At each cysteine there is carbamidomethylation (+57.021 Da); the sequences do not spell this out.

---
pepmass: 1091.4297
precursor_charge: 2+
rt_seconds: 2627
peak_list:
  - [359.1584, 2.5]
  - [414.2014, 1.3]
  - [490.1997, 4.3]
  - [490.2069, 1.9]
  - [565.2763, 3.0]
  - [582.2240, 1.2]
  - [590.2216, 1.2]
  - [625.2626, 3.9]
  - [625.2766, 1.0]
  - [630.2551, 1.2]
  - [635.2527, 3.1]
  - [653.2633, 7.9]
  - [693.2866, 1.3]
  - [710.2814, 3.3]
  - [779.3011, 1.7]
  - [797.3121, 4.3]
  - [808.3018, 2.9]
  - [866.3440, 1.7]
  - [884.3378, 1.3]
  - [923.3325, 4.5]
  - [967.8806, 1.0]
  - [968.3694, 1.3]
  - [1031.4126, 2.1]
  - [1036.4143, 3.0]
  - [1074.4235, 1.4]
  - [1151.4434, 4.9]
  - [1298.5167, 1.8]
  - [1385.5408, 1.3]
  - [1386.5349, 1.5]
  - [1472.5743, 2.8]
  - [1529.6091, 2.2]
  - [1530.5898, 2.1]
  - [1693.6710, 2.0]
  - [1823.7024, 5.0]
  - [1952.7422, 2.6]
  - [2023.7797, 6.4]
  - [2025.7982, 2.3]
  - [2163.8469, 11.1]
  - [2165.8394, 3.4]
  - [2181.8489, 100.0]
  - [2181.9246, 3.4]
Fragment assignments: {"565.2763": "y4", "808.3018": "y5 +Y[+79.9663]", "923.3325": "y6 +D", "1036.4143": "y7 +L", "1151.4434": "y8 +D", "1298.5167": "y9 +F", "1385.5408": "y10 +S", "693.2866": "y10++", "1472.5743": "y11 +S", "1529.6091": "y12 +G", "1823.7024": "y14 +MY", "1952.7422": "y15 +E", "2023.7797": "y16 +A", "359.1584": "b4", "490.1997": "b5 +M", "653.2633": "b6 +Y", "710.2814": "b7 +G", "797.3121": "b8 +S", "884.3378": "b9 +S", "1031.4126": "b10 +F", "967.8806": "y15-H2O++", "968.3694": "y15-NH3++", "635.2527": "b6-H2O", "779.3011": "b8-H2O", "866.3440": "b9-H2O", "625.2626": "a6", "2181.8489": "parent", "1386.5349": "y10 13C"}
Assignment: SAAEMYGSSFDLDY[+79.9663]DFQR
Confidence: 0.99
Modifications: phosphorylation on Y14
Elemental formula: C92H129N22O36PS
Calculated monoisotopic mass: 2180.8398 Da
Error: +2.3 ppm
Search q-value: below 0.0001
Observed mass: 2180.845 Da

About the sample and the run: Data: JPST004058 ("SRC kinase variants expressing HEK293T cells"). Sample organism: Homo sapiens. Recorded for this sample: strain: HEK293T; material: cell lysate; extract: TiO2 phosphopeptide enrichment. Peptides were produced with trypsin as the protease.